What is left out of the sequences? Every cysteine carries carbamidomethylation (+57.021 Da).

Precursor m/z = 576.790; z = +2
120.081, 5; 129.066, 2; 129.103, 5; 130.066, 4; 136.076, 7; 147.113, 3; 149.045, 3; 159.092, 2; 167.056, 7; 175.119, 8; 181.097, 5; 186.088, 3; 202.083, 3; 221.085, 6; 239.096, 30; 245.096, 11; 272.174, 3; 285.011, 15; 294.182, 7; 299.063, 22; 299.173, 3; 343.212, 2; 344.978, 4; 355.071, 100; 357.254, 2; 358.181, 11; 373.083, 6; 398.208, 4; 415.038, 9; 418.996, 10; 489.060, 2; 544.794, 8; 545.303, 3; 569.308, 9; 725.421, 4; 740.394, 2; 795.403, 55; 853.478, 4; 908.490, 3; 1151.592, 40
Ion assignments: 175.119 y1 +R; 272.174 y2 +P; 343.212 y3 +A; 569.308 y5 +PE; 795.403 y7 +PE; 398.208 y7++; 908.490 y8 +L; 245.096 b2 +M[+15.9949]P; 358.181 b3 +L; 181.097 b2-CH4SO; 294.182 b3-CH4SO; 544.794 prec-CH4SO++
Rank 1: M[+15.9949]PLPEPEAPR - 99%
Mods: oxidation on M1
Molecular formula: C50H81N13O16S
Monoisotopic mass: 1151.5645 Da
Backbone bonds with an ion: 6 of 9
Organism: Enterobacter cloacae
Order taken from the database: M1-P2, P4-E5, P6-E7

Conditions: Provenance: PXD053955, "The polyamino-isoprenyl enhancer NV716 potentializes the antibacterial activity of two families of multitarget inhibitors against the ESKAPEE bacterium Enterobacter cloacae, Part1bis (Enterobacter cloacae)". Sample: Enterobacter cloacae. The sample was digested using trypsin. MS/MS acquired on Q Exactive Plus. Where isotope peaks gave a fragment's charge, it was converted to its singly charged m/z.